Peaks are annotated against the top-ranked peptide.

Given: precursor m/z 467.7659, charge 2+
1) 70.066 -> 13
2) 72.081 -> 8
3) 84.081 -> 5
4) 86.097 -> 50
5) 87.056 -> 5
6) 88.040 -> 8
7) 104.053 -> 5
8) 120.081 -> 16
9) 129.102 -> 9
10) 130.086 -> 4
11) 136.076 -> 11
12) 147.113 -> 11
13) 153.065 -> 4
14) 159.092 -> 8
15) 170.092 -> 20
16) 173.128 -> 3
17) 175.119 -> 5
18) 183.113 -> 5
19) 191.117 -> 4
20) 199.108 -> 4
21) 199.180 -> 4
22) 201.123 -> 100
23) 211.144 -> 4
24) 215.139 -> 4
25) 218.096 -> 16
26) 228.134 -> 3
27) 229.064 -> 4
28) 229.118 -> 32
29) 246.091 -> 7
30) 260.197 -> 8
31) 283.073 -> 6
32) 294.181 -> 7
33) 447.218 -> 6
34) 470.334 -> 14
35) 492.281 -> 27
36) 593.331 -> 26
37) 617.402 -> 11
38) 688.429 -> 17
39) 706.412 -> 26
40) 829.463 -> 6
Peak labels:
ion	m/z
y1 +K	147.11
y2 +F	294.18
y4 +PT	492.28
y5 +T	593.33
y6 +L	706.41
b2 +DL	229.12
y1-H2O	129.10
y1-NH3	130.09
a1	88.04
a2	201.12
int. TP	199.11
int. LT	215.14
imm P	70.07
imm K-NH3	84.08
imm L/I	86.10
imm F	120.08
Plausible peptides:
1. DLLTPTFK (confidence 90%)
2. DLITPTFK (confidence 5%)
The sequence fits with Ile and with Leu.
Monoisotopic mass: 933.5171 Da; Precursor mass error: +0.1 ppm; Cleavages seen: 5 of 7; Precursor neutral mass: 933.517 Da; Order not fixed by the main ion series: D1-L2, P5-T6

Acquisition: In terms of species, the sample is from Arabidopsis thaliana. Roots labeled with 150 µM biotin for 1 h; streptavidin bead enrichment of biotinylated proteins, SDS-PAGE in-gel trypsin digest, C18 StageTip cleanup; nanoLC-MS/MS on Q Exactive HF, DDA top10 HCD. Conditions of this sample: strain: Col-0; material: root; treatment: biotin 150 µM, 1 h; extract: streptavidin pull-down of biotinylated proteins. The proteins were cleaved with trypsin. Spectra were acquired on Q Exactive HF. Where isotope peaks gave a fragment's charge, it was converted to its singly charged m/z.